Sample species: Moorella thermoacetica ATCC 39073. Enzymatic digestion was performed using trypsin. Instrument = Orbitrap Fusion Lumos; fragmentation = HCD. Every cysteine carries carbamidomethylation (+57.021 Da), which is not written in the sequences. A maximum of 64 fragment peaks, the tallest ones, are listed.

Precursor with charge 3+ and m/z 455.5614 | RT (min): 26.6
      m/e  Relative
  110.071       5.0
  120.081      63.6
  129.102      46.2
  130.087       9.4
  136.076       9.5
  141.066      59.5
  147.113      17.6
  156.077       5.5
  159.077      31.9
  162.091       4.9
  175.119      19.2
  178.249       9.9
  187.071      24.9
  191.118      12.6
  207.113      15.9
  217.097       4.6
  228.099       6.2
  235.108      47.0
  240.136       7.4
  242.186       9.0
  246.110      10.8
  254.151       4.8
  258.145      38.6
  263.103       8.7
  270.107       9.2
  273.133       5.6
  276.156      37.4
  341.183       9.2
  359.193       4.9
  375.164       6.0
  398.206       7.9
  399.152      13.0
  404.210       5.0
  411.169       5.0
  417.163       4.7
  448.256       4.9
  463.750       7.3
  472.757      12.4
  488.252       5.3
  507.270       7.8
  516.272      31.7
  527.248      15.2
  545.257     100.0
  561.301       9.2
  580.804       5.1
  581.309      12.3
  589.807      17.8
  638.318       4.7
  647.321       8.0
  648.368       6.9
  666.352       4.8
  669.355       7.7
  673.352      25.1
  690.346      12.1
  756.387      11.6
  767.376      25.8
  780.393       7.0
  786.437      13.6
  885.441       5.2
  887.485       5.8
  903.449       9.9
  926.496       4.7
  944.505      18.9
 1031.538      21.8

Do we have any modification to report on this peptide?
No reportable modification.

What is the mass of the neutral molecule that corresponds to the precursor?
In daltons, 1363.662, from (m/z − 1.00728) × 3.

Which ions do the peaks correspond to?
y1 +K = 147.113, y2 +E = 276.156, y5 +PGD = 545.257, y5^2 = 273.133, y6 +K = 673.352, y7 +L = 786.437, y8 +T = 887.485, y9 +G = 944.505, y9^2 = 472.757, y10 +S = 1031.538, y10^2 = 516.272, y11^2 +F = 589.807, y12^2 +D = 647.321, b2 +AD = 187.071, y1-H2O = 129.102, y1-NH3 = 130.087, y2-H2O = 258.145, y5-H2O = 527.248, y9-H2O = 926.496, y9-H2O^2 = 463.750, y10-H2O^2 = 507.270, y11-H2O^2 = 580.804, y12-H2O^2 = 638.318, a2 = 159.077, internal-FS-CO = 207.113, internal-FS-H2O = 217.097, internal-SGT-H2O = 228.099, internal-FS = 235.108, internal-LK = 242.186, internal-SGT = 246.110, internal-DF = 263.103, internal-PGD = 270.107, internal-SGTL = 359.193, internal-KPGD = 398.206, internal-PGDE = 399.152, imm. F = 120.081

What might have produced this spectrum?
ADFSGTLKPGDEK (99%)

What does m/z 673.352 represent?
Ion: y6. m/z: 673.352. Corresponds to the last 6 residues (KPGDEK), charge 1+.

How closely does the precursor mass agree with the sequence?
The theoretical value, m/z 455.5613, yields a relative error of +0.3 ppm.

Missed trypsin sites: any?
There are none.

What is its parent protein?
Transcriptional regulator, XRE family (Moth_1073, Q2RJK2), residues 183 to 195; the same sequence is also encoded elsewhere (other genes: 1).